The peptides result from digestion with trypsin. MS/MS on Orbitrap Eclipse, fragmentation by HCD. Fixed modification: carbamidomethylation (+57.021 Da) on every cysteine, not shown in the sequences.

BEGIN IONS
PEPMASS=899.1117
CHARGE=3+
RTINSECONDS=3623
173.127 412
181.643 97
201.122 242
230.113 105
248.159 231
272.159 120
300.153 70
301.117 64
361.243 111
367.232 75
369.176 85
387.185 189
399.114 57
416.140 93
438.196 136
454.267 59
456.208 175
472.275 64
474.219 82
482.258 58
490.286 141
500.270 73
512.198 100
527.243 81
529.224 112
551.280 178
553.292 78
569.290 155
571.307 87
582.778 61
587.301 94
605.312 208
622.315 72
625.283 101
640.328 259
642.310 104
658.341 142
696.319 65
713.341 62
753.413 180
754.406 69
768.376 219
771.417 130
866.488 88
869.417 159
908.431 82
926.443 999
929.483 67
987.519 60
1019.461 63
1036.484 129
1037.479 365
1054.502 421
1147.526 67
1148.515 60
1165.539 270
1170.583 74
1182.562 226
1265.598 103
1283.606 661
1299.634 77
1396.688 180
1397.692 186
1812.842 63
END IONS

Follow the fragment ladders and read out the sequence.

The neutral mass is 2694.313 Da for the 3+ precursor at m/z 899.1117.

y series, read from the C-terminus, starting from water plus a proton (19.018):
y2 248.159: +229.141 = a gap consistent with K + T
y3 361.243: +113.084 = L/I
y4 490.286: +129.043 = E
y5 605.312: +115.026 = D
y6 768.376: +163.064 = Y
y7 869.417: +101.041 = T
y8 926.443: +57.026 = G
y9 1054.502: +128.059 = Q
y10 1182.562: +128.060 = Q
y11 1283.606: +101.044 = T
y12 1396.688: +113.082 = L/I
Whole peptide (MH+) minus the last y ion: 1298.63 = residues left unassigned

Beginning at a proton (1.007), read the b ions from the N-terminus:
b2 201.122: +200.115 = a gap consistent with L/I + S, or T + V
b3 272.159: +71.037 = A
b4 387.185: +115.026 = D
b5 474.219: +87.034 = S
b6 587.301: +113.082 = L/I
b7 658.341: +71.040 = A
b8 771.417: +113.076 = L/I
b(n) 1170.583: +399.166 = residues left unassigned
b(n) 1299.634: +129.051 = E

So far the sequence reads {200.115}ADSLAL{399.166}ELTQQGTYDEL{229.141}, with masses in place of the unread parts. I and L are not distinguished.

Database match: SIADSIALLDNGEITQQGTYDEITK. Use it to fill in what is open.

SI weighs 200.116, for the gap of 200.115.
LDNG weighs 399.175, for the gap of 399.166.
TK weighs 229.143, for the gap of 229.141.
Its calculated mass is 2694.324 Da, and the precursor gives 2694.313.

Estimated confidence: 0.99
Explained peaks:
- a2, 173.127
- b2, 201.122
- internal TQ, 230.113
- y2, 248.159
- b3, 272.159
- internal IAD, 300.153
- y3, 361.243
- b4-H2O, 369.176
- b4, 387.185
- internal DNGE, 416.140
- b5-H2O, 456.208
- y4-H2O, 472.275
- b5, 474.219
- y4, 490.286
- b6-H2O, 569.290
- y10-H2O^2, 582.778
- b6, 587.301
- y5, 605.312
- b7-H2O, 640.328
- y11^2, 642.310
- b7, 658.341
- b8-H2O, 753.413
- y6, 768.376
- b8, 771.417
- b9-H2O, 866.488
- y7, 869.417
- y8-H2O, 908.431
- y8, 926.443
- y9-H2O, 1036.484
- y9-NH3, 1037.479
- y9, 1054.502
- y10-NH3, 1165.539
- b12, 1170.583
- y10, 1182.562
- y11-H2O, 1265.598
- y11, 1283.606
- b13, 1299.634
- y12, 1396.688
- y12 13C, 1397.692